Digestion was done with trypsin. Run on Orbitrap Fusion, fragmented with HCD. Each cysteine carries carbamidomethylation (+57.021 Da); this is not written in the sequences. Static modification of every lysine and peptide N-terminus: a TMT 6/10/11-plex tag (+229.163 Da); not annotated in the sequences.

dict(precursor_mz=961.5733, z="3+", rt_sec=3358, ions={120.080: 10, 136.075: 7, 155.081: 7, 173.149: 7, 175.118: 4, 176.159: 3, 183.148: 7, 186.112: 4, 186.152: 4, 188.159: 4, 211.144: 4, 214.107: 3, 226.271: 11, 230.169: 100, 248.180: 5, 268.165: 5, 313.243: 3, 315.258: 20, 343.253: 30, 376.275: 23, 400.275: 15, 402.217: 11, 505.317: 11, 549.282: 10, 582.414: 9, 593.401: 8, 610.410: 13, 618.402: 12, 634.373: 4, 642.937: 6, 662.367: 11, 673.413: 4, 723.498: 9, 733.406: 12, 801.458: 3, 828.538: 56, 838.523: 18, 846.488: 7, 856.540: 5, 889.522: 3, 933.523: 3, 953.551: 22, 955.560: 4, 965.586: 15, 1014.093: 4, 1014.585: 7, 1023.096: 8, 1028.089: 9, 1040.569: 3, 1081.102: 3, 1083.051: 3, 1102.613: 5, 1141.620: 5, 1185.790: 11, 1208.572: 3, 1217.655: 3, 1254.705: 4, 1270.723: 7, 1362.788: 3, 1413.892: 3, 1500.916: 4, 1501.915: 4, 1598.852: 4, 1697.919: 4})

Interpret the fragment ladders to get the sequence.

Neutral mass 2881.698 Da (precursor m/z 961.5733, 3+).

Stepping through the y ions from the C-terminus, beginning from water plus a proton (19.018):
y1 376.275: +357.257 = K(+229.16)
y2 505.317: +129.042 = E
y3 618.402: +113.085 = L/I
y5 828.538: +210.136 = a gap (could be L/I + P, in either order)
y6 1185.790: +357.252 = K(+229.16)
y8 1413.892: +228.102 = a gap (could be D + L/I, or E + V, or M + P, or N + N, in either order)
y9 1500.916: +87.024 = S
From the final y ion to the full peptide (MH+): 1381.79 = an unassigned stretch

b series, read from the N-terminus, starting from a proton (1.007):
b1 343.253: +342.246 = L/I with the terminal +229.16
b2 400.275: +57.022 = G
b4 610.410: +210.135 = a gap (could be L/I + P, in either order)
b5 723.498: +113.088 = L/I
b6 838.523: +115.025 = D
b7 953.551: +115.028 = perhaps D
b8 1040.569: +87.018 = S
b9 1141.620: +101.051 = T
b10 1254.705: +113.085 = L/I
b? 1598.852: +344.147 = an unassigned stretch
b? 1697.919: +99.067 = V

Across the two ladders, b 1254.705 to the complement of y 1500.916: 128.09 = Q
Across the two ladders, b 1598.852 to the complement of y 1413.892: 129.03 = E

Reading, N- to C-terminus: LG<gap 210.135>LD<gap 115.028>STLQSEVK<gap 210.136>LEK (unresolved stretches are given as masses). Read L as L or I.

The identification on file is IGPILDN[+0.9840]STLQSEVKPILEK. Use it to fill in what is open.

210.135 = PI (calculated 210.137)
115.028 = N[+0.9840] (calculated 115.027)
210.136 = PI (calculated 210.137)
Total: 2881.698 Da calculated, 2881.698 Da from the precursor.

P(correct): 99%
Annotated peaks: int(GP) (155.081); int(PI-CO) (183.148); int(PI) (211.144); whole tag (230.169); int(GPI) (268.165); a1 (315.258); b1 (343.253); y1 (376.275); b2 (400.275); y2 (505.317); a4 (582.414); y6++ (593.401); b4 (610.410); y3 (618.402); y7++ (642.937); b5 (723.498); y5 (828.538); b6 (838.523); b7 (953.551); precursor-H2O+++ (955.560); y13++ (965.586); y14-H2O++ (1014.093); y14-NH3++ (1014.585); y14++ (1023.096); b15++ (1028.089); b8 (1040.569); b9 (1141.620); y6 (1185.790); b10 (1254.705); y19++ (1270.723); y8 (1413.892); y9 (1500.916); y9 isotope (1501.915); b13 (1598.852); b14 (1697.919)